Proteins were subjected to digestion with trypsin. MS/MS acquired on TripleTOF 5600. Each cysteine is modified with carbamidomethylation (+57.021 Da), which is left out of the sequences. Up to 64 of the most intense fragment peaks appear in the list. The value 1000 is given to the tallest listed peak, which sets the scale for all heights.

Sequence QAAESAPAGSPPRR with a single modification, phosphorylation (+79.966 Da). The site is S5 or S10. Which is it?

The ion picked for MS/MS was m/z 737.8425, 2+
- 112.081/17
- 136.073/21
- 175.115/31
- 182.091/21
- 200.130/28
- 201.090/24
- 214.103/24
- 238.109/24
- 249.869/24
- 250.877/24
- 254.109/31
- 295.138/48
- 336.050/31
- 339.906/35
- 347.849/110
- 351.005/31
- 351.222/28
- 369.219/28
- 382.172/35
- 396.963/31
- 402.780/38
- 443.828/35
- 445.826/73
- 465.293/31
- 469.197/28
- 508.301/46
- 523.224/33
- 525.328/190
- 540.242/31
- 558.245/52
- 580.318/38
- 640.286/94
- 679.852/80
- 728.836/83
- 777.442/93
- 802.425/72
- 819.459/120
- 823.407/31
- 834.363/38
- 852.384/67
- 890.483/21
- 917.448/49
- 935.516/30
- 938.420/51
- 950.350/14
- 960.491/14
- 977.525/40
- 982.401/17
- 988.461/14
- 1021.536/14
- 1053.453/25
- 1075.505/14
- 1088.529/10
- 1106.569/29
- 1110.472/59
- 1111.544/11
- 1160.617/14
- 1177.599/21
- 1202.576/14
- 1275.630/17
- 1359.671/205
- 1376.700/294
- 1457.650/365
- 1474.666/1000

Checked against b6 at 558.245, y8 at 917.448 and y9 at 988.461: S10 fits, no fit for S5. The residue carrying it is S10: QAAESAPAGS[Phospho]PPRR.

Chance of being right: 99%
Fragment ions: y1 at 175.115 | y4 at 525.328 | y8 at 917.448 | y9 at 988.461 | y10 at 1075.505 | b6 at 558.245 | b10 at 950.350 | y4-17 at 508.301 | y8-98 at 819.459 | y9-98 at 890.483 | y10-98 at 977.525 | y11-98 at 1106.569 | y12-98 at 1177.599 | b2-18 at 182.091 | b3-17 at 254.109 | b4-18 at 382.172 | b5-18 at 469.197 | b6-18 at 540.242 | b10-98 at 852.384 | b13-98 at 1202.576 | precursor-18^2+ at 728.836 | precursor at 1474.666